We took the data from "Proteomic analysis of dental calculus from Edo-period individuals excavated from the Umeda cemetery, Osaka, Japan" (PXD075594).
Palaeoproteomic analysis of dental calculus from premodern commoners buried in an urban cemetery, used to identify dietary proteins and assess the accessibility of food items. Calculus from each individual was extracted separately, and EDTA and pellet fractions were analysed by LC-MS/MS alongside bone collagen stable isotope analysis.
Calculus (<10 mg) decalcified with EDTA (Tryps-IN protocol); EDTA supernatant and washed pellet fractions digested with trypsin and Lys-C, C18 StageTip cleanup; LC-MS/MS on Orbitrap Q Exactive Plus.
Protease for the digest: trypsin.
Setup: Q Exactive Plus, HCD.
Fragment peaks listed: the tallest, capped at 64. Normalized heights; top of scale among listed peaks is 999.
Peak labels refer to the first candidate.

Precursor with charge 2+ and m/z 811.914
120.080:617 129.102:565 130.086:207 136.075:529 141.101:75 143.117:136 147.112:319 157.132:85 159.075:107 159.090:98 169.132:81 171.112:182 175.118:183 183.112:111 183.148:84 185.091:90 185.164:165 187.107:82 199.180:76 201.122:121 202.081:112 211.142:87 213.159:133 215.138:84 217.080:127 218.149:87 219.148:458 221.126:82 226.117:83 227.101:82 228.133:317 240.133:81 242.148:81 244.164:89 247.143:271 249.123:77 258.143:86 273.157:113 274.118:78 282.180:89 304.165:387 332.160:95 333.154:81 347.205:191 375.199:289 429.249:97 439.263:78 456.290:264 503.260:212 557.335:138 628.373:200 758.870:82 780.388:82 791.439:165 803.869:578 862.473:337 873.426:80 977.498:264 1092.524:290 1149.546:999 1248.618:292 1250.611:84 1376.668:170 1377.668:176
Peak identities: 175.12 y1 +R | 456.29 y4 +PAL | 557.34 y5 +T | 628.37 y6 +A | 791.44 y7 +Y | 862.47 y8 +A | 977.50 y9 +D | 1092.52 y10 +N[+0.9840] | 1149.55 y11 +G | 1248.62 y12 +V | 1376.67 y14 +GA | 247.14 b2 +FV | 304.17 b3 +G | 375.20 b4 +A | 439.26 y4-17 | 219.15 a2 | 347.21 a4 | 143.12 int(AV-28) | 171.11 int(AV) | 228.13 int(VGA) | 282.18 int(PAL) | 120.08 F immonium | 136.08 Y immonium | 1377.67 y14 iso1
Leading candidate: FVGAVGN[+0.9840]DAYATPALR
Assignment confidence: almost certain
Alternatives: nothing close
Modified residues: deamidation on N7
Theoretical neutral mass: 1621.8100 Da
Explained intensity: 58%
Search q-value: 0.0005